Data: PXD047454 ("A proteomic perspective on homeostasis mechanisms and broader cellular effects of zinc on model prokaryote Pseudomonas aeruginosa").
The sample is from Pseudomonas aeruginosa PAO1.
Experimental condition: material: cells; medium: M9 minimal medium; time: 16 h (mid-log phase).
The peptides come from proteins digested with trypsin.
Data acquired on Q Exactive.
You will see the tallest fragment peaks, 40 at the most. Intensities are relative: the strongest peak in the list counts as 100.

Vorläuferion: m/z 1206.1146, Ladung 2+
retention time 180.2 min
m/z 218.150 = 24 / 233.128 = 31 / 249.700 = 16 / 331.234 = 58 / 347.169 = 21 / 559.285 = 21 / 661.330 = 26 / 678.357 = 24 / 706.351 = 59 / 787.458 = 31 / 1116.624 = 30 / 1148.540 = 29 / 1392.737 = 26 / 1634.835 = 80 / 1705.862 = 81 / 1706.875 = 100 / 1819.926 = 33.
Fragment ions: 218.150 [y2], 331.234 [y3], 559.285 [internal-PYIAN], 678.357 [a7], 706.351 [b7], 787.458 [y8], 1116.624 [y11], 1148.540 [b11], 1634.835 [y15], 1705.862 [y16], 1706.875 [y16 isotope]
Sequence: AFGGPYIANEQFTLDSANAILAK
Reliability: high
Modifications: none
Monoisotopic mass: 2410.2169 Da
Error: -0.9 ppm
Explained intensity: 78%
Bond coverage: 7 of 22
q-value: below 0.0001
From protein: Xenobiotic reductase (xenB, Q9HW45)
Order not shown by the fragments: A1-I7, N9-Q11, T13-D15, S16-I20, A22-K23